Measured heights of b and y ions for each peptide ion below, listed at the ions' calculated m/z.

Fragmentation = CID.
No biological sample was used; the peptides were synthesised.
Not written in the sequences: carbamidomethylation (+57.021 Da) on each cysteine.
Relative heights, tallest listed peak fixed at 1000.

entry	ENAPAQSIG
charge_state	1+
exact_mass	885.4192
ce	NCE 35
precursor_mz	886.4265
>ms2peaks
- [404.214, 40] [y4]
- [483.220, 30] [b5]
- [572.304, 910] [y6]
- [611.278, 160] [b6]
- [643.341, 290] [y7]
- [698.310, 190] [b7]
- [757.384, 30] [y8]
- [811.394, 1000] [b8]

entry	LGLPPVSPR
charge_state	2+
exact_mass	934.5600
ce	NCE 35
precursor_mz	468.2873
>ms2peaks
- [284.197, 60] [b3]
- [326.692, 1000] [y6^2]
- [359.204, 30] [y3]
- [381.250, 20] [b4]
- [383.235, 90] [y7^2]
- [458.272, 20] [y4]
- [555.325, 50] [y5]
- [577.371, 30] [b6]
- [652.378, 230] [y6]

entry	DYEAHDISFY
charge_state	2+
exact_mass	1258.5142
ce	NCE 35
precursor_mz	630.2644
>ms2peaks
- [182.081, 190] [y1]
- [279.098, 70] [b2]
- [329.150, 450] [y2]
- [408.140, 40] [b3]
- [416.182, 250] [y3]
- [426.698, 20] [y7^2]
- [466.193, 20] [b8^2]
- [479.177, 20] [b4]
- [491.219, 30] [y8^2]
- [529.266, 20] [y4]
- [539.727, 610] [b9^2]
- [572.751, 40] [y9^2]
- [616.236, 340] [b5]
- [644.293, 20] [y5]
- [731.263, 20] [b6]
- [781.352, 30] [y6]
- [844.347, 770] [b7]
- [852.389, 90] [y7]
- [931.379, 590] [b8]
- [981.431, 120] [y8]
- [1078.448, 1000] [b9]

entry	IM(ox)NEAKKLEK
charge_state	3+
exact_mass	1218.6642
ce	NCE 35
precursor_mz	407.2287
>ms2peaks
- [147.113, 95] [y1]
- [259.171, 24] [y4^2]
- [261.127, 71] [b2]
- [276.155, 24] [y2]
- [323.218, 24] [y5^2]
- [358.737, 452] [y6^2]
- [375.170, 48] [b3]
- [389.239, 143] [y3]
- [416.223, 48] [b7^2]
- [423.258, 24] [y7^2]
- [472.765, 190] [b8^2]
- [480.280, 428] [y8^2]
- [504.212, 238] [b4]
- [517.334, 143] [y4]
- [537.287, 381] [b9^2]
- [553.797, 1000] [y9^2]
- [575.249, 24] [b5]

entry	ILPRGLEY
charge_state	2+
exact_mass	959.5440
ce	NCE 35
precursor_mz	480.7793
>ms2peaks
- [182.081, 70] [y1]
- [227.175, 300] [b2]
- [311.124, 20] [y2]
- [367.695, 380] [y6^2]
- [390.242, 40] [b7^2]
- [424.208, 20] [y3]
- [650.435, 40] [b6]
- [734.383, 1000] [y6]
- [779.477, 120] [b7]

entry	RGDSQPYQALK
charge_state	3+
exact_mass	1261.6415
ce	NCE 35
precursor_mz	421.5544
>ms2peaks
- [147.113, 30] [y1]
- [260.197, 20] [y2]
- [272.627, 360] [b5^2]
- [321.154, 30] [b6^2]
- [329.157, 70] [b3]
- [331.234, 20] [y3]
- [360.208, 1000] [y6^2]
- [402.685, 30] [b7^2]
- [416.189, 140] [b4]
- [459.293, 60] [y4]
- [466.715, 20] [b8^2]
- [467.753, 30] [y8^2]
- [502.233, 40] [b9^2]
- [544.247, 400] [b5]
- [558.775, 90] [b10^2]
- [622.356, 40] [y5]
- [719.409, 730] [y6]